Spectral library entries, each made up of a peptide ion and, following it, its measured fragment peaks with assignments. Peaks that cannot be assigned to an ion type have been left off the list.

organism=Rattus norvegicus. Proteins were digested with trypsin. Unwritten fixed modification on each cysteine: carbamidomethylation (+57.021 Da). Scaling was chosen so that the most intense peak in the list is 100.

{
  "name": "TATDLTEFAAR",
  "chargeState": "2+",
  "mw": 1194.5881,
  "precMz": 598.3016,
  "peak_mz": [145.097, 173.092, 175.119, 464.263, 593.305, 694.351, 807.434, 922.463, 1023.512],
  "intensity": [100.00, 50.49, 21.86, 27.27, 21.30, 56.25, 31.81, 23.33, 30.40],
  "ann": ["a2", "b2", "y1", "y4", "y5", "y6", "y7", "y8", "y9"]
}
Posterior probability: 99%

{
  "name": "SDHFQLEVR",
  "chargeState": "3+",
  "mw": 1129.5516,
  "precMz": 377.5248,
  "peak_mz": [101.071, 102.055, 110.072, 112.087, 120.081, 158.093, 175.119, 257.161, 274.187, 322.115, 340.125, 385.220, 403.230, 487.194, 516.314],
  "intensity": [33.92, 19.44, 84.21, 9.96, 83.01, 38.41, 100.00, 12.24, 72.95, 29.76, 42.44, 27.28, 35.98, 11.07, 12.72],
  "ann": ["Q immonium", "E immonium", "H immonium", "R-NH3 immonium", "F immonium", "y1-NH3", "y1", "y2-NH3", "y2", "b3-H2O", "b3", "y3-H2O", "y3", "b4", "y4"]
}
Posterior probability: 99%

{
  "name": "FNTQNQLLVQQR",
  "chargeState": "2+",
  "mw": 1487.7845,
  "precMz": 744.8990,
  "peak_mz": [120.081, 175.119, 262.118, 303.177, 431.236, 530.303, 643.389, 756.474, 884.528, 998.570],
  "intensity": [100.00, 31.76, 31.59, 35.45, 46.78, 47.05, 67.77, 60.99, 25.93, 43.75],
  "ann": ["F immonium", "y1", "b2", "y2", "y3", "y4", "y5", "y6", "y7", "y8"]
}
Posterior probability: 99%

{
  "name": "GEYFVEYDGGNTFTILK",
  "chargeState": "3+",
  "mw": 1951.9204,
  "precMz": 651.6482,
  "peak_mz": [102.056, 120.081, 129.103, 130.087, 136.076, 147.113, 159.077, 187.072, 201.124, 215.139, 219.150, 229.119, 247.144, 260.197, 265.118, 275.103, 279.098, 283.144, 293.113, 311.139, 350.135, 373.281, 474.329, 621.398, 722.446, 950.531],
  "intensity": [9.34, 39.99, 22.13, 15.06, 100.00, 15.19, 12.24, 11.72, 8.70, 3.14, 11.10, 7.48, 5.43, 10.36, 5.94, 6.40, 3.74, 15.16, 2.58, 8.55, 12.68, 3.23, 7.74, 5.08, 3.72, 4.49],
  "ann": ["E immonium", "F immonium", "y1-H2O", "y1-NH3", "Y immonium", "y1", "a2", "b2", "int VE-CO", "int TI", "int FV-CO", "int VE", "int FV", "y2", "int EY-CO", "int EY-H2O", "int YD", "int YF-CO", "int EY", "int YF", "b3", "y3", "y4", "y5", "y6", "y9"]
}
Posterior probability: 99%